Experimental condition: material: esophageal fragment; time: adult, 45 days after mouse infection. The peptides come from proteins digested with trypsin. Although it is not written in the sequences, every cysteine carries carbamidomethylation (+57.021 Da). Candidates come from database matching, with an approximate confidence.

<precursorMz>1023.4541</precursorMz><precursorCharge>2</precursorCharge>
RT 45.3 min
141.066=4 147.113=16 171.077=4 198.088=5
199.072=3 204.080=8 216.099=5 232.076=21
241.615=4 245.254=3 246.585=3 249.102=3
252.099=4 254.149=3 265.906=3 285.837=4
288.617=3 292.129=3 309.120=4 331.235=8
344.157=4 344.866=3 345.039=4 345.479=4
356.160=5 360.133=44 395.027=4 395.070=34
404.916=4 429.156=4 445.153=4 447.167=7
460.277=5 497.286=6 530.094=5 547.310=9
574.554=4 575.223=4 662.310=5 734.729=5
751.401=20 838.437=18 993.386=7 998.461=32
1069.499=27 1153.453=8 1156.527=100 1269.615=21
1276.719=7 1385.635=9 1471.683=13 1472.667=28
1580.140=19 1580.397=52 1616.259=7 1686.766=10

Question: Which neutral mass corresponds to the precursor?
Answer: Take the m/z, subtract 1.00728, multiply what remains by 2, and you get 2044.894 Da.

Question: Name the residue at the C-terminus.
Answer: Residue: lysine (K).

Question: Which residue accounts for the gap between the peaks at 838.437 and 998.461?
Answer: For a gap of 160.024, the match is cysteine (C) with carbamidomethylation, with residue mass 160.031.

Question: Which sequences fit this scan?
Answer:
#1 CAQSQSDISACSGFSEALK	99%

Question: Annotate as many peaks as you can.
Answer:
147.113 → y1
198.088 → QS-H2O internal
204.080 → a2
216.099 → QS internal
232.076 → b2
292.129 → SGF internal
331.235 → y3
344.157 → QSQ internal
360.133 → b3
429.156 → b4-H2O
447.167 → b4
460.277 → y4
547.310 → y5
575.223 → b5
751.401 → y7
838.437 → y8
998.461 → y9
1069.499 → y10
1156.527 → y11
1269.615 → y12
1471.683 → y14
1686.766 → y16

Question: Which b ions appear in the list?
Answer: b2, b3, b4 and b5.

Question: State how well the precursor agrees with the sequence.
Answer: The computed m/z is 1023.4488; the error is therefore +5.2 ppm.